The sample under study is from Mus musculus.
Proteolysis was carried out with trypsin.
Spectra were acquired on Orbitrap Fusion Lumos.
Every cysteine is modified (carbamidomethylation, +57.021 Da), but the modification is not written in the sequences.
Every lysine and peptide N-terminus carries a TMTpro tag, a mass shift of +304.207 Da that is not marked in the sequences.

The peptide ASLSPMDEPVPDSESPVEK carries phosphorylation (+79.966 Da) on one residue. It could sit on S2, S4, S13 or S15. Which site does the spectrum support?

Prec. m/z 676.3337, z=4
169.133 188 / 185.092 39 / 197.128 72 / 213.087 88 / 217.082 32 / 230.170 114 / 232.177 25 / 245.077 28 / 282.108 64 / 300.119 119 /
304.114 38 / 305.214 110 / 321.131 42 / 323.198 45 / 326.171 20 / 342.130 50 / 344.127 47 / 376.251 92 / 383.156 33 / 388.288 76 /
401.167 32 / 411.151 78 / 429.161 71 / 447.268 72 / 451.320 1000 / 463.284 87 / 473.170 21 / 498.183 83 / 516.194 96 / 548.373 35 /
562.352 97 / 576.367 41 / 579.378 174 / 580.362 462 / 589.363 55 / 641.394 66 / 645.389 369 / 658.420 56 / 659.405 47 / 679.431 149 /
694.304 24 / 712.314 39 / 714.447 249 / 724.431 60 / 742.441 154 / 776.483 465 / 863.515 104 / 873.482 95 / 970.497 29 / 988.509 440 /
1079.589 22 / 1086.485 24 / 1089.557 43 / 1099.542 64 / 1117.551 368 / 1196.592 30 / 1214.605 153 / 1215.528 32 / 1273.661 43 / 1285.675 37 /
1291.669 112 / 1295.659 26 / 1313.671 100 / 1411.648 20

The observation of b2 at 463.284 and b3 at 576.367 is consistent with S4 and inconsistent with S2. b7 at 1086.485, b8 at 1215.528 and y9 at 1291.669: consistent with S4, not with S13. Localization to S4 is in line with y5 at 863.515, b8 at 1215.528 and y9 at 1291.669; localization to S15 is not. The modification lies on S4, hence ASLS[Phospho]PMDEPVPDSESPVEK.

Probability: 99%
Labelled peaks: int. PV-CO (169.133), int. SP (185.092), int. PV (197.128), int. PD (213.087), int. SE (217.082), int. DE (245.077), int. PDS-H2O (282.108), int. PDS (300.119), int. SES (304.114), tag ion (305.214), int. EPV (326.171), int. DEP (342.130), int. PMD (344.127), b1 (376.251), int. SESP (401.167), int. PDSE (429.161), y1 (451.320), b2 (463.284), int. PMDE (473.170), int. PDSES (516.194), a3 (548.373), y2-H2O (562.352), b3 (576.367), y2 (580.362), b4-H3PO4 (645.389), y3 (679.431), b5-H3PO4 (742.441), y4 (776.483), y5 (863.515), b6-H3PO4 (873.482), b7-H3PO4 (988.509), y7 (1079.589), b7 (1086.485), b8-H3PO4 (1117.551), b9-H3PO4 (1214.605), b8 (1215.528), y9-H2O (1273.661), y9 (1291.669), b10-H3PO4 (1313.671), b10 (1411.648)